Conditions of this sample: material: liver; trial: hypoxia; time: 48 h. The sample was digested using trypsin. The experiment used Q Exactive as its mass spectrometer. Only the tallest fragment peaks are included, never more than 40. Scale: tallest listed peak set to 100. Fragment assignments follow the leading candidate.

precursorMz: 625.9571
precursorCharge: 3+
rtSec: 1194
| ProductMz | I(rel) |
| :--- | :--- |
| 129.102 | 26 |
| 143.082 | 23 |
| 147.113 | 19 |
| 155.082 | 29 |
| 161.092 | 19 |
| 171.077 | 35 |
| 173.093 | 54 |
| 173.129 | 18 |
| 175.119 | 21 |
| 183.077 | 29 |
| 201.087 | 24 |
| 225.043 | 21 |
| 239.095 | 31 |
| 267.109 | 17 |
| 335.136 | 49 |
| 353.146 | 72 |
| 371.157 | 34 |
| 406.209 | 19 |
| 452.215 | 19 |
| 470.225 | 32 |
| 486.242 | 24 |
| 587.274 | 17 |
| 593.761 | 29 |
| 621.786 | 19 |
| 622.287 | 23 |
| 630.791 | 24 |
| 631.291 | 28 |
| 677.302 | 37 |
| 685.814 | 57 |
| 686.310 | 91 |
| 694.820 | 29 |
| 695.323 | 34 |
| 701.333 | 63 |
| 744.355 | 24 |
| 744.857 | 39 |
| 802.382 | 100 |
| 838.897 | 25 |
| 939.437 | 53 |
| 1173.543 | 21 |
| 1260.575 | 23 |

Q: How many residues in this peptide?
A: The peptide has 17 residues.

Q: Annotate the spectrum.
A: 802.382 y7, 686.310 y12-H2O 2+ M+1, 701.333 y6, 685.814 y12-H2O 2+, 173.093 a2, 939.437 y8, 744.857 y13 2+ M+1, 371.157 b4-H2O, 695.323 y12 2+ M+1, 470.225 y8 2+, 694.820 y12 2+, 183.077 b2-H2O, 631.291 y11 2+ M+1, 630.791 y11 2+, 486.242 y4, 744.355 y13 2+, 201.087 b2, 1260.575 y11, 622.287 y11-H2O 2+ M+1, 1173.543 y10, 175.119 y1, 621.786 y11-H2O 2+, 587.274 y10 2+

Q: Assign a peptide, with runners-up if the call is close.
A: EASTVQSSFHTSQSHSR
Match probability: 0.99

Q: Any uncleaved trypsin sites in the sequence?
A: Zero.

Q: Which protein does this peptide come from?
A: Plakophilin 3b (LOC115579851, A0A671UC39), residues 126 to 142.

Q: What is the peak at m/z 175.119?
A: The peak at m/z 175.119 is y1: the last residue (R), charge 1+.

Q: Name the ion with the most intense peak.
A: m/z 802.382 is y7: the last 7 residues (TSQSHSR), charge 1+.